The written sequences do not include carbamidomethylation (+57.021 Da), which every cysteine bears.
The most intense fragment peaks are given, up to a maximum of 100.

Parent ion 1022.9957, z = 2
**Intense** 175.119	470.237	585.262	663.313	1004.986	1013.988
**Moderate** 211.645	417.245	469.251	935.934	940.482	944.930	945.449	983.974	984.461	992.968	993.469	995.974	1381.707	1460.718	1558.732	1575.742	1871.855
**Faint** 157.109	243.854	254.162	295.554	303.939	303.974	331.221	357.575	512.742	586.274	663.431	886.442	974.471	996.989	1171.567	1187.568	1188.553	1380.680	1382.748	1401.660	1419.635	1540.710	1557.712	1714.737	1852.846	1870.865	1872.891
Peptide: RPTDDGGSEITGYHVERR
Probability: 90%
Other candidates: none close
PTMs: none | Theoretical neutral mass: 2043.9722 Da | Mass error: +2.3 ppm | Share of listed intensity explained: 47% | Cleavages seen: 6 of 17 | Source protein: Titin (Ttn, A2ASS6) | Protein's organism: Mus musculus | Observed mass: 2043.977 Da | Order not fixed by the main ion series: T3-D4, G6-E16
Fragment annotation: {"y1-H2O": 157.109, "y1": 175.119, "b2": 254.162, "y2": 331.221, "b4": 470.237, "b5": 585.262, "b17²⁺": 935.934, "y17²⁺": 944.930, "precursor-H2O²⁺": 1013.988, "y13": 1460.718, "y14-H2O": 1557.712, "y14-NH3": 1558.732, "y14": 1575.742, "b16": 1714.737, "b17-H2O": 1852.846, "b17": 1870.865, "y17-NH3": 1871.855}

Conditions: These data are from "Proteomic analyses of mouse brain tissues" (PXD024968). Sampled organism(s): Mus musculus. Proteolytic enzyme: trypsin. Recorded with HCD fragmentation (instrument: Q Exactive HF).